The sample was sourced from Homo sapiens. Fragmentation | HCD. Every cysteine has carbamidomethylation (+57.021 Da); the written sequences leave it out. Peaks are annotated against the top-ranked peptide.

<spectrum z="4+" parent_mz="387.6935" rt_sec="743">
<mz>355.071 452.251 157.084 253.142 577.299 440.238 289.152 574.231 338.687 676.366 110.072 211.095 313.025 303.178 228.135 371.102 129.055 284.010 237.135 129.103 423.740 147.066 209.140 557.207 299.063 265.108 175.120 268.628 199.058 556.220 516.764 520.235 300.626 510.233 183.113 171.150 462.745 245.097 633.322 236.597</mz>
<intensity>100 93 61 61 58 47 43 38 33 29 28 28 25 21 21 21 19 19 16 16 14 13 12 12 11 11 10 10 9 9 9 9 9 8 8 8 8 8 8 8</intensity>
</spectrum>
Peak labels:
| m/z | ion |
|---|---|
| 110.07 | Imm-H |
| 175.12 | y1 |
| 209.14 | int(VH-CO) |
| 228.14 | int(GAV) |
| 237.14 | int(VH) |
| 245.10 | int(PM[Oxidation]) |
| 289.15 | y4(2+) |
| 303.18 | y2 |
| 338.69 | y5(2+) |
| 423.74 | y7(2+) |
| 440.24 | y3 |
| 452.25 | y8(2+) |
| 510.23 | b6-CH4SO |
| 556.22 | b6-H2O |
| 557.21 | b6-NH3 |
| 574.23 | b6 |
| 577.30 | y4 |
| 676.37 | y5 |
Interpretation: SPM[Oxidation]ANGAGAVVHHQR, 0.99
Calculated mass: 1546.7423 Da | Bonds covered: 8 of 14 | Protein: Epsin-3 (EPN3, Q9H201) | Protein positions: 264-278 | Species: Homo sapiens | Precursor neutral mass: 1546.745 Da